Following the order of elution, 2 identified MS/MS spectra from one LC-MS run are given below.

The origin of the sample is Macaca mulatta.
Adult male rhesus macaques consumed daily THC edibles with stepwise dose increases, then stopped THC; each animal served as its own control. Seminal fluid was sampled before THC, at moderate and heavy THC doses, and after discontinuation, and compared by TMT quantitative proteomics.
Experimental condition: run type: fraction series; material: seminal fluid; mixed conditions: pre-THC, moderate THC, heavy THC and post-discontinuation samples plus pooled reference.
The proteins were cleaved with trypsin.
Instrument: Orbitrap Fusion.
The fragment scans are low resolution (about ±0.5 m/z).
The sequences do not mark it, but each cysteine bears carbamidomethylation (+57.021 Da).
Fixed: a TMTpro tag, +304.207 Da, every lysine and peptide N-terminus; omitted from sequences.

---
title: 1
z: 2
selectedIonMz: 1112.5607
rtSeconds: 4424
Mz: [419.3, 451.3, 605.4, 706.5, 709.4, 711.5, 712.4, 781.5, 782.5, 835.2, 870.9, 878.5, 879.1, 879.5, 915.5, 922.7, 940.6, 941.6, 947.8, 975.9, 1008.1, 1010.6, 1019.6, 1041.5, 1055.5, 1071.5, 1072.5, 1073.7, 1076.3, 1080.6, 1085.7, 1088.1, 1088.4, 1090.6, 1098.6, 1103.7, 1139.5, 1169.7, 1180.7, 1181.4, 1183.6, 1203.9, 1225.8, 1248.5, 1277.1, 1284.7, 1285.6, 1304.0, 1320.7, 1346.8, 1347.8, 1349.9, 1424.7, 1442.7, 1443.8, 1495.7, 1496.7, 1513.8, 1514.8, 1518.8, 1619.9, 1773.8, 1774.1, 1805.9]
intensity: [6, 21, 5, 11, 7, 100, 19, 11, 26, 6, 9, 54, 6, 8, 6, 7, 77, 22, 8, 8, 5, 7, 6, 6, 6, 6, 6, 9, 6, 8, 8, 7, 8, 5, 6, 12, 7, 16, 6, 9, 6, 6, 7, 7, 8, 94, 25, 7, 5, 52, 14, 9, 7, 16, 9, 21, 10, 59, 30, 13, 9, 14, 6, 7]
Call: NWTGDYQDGTAPYK, firm, 99%
Ions assigned: 419.3 (b1), 451.3 (y1), 605.4 (b2), 706.5 (b3), 711.5 (y3), 712.4 (y3 13C), 782.5 (y4), 878.5 (b5), 922.7 (y6-H2O), 940.6 (y6), 941.6 (y6 13C), 1041.5 (b6), 1103.7 (parent-H2O^2), 1169.7 (b7), 1183.6 (y8), 1284.7 (b8), 1285.6 (b8 13C), 1346.8 (y9), 1347.8 (y9 13C), 1424.7 (b10-H2O), 1442.7 (b10), 1495.7 (b11-H2O), 1513.8 (b11), 1514.8 (b11 13C), 1518.8 (y11), 1619.9 (y12), 1773.8 (b13), 1805.9 (y13)

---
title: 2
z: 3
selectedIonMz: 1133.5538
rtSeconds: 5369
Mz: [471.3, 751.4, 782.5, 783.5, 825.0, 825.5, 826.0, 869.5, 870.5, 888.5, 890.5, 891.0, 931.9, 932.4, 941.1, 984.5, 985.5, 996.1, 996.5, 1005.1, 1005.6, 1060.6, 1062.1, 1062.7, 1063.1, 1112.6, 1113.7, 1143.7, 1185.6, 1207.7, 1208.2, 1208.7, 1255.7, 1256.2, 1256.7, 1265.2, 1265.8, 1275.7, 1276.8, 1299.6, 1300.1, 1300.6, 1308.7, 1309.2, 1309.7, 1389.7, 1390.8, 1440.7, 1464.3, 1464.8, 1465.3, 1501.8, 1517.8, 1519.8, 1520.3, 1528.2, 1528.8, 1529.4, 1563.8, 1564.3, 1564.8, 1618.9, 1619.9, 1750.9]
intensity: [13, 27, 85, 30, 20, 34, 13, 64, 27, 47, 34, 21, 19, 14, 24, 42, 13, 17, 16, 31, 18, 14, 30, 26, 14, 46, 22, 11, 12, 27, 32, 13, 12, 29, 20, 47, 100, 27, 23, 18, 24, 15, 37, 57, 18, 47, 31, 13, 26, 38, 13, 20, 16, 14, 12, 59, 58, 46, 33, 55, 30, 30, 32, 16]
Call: FHLGEPEASTQFMTQNYQDSPTLQAPR selected as M+1, good, 90%
Ions assigned: 471.3 (y4), 751.4 (b11^2), 782.5 (y7), 783.5 (y7 13C), 825.0 (b12^2), 869.5 (y8), 888.5 (b5), 890.5 (b13^2), 932.4 (b14-NH3^2 or b14-H2O^2), 941.1 (b14^2), 984.5 (y9), 996.1 (b15-H2O^2), 1005.1 (b15^2), 1062.1 (b16^2), 1112.6 (y10), 1113.7 (y10 13C), 1143.7 (b17^2), 1185.6 (b8), 1255.7 (y22^2), 1265.2 (b19^2), 1275.7 (y11), 1276.8 (y11 13C), 1299.6 (b20-H2O^2), 1308.7 (b20^2), 1389.7 (y12), 1390.8 (y12 13C), 1464.3 (b23^2), 1501.8 (b11), 1517.8 (y13), 1528.2 (b24^2), 1563.8 (b25^2), 1618.9 (y14), 1619.9 (y14 13C)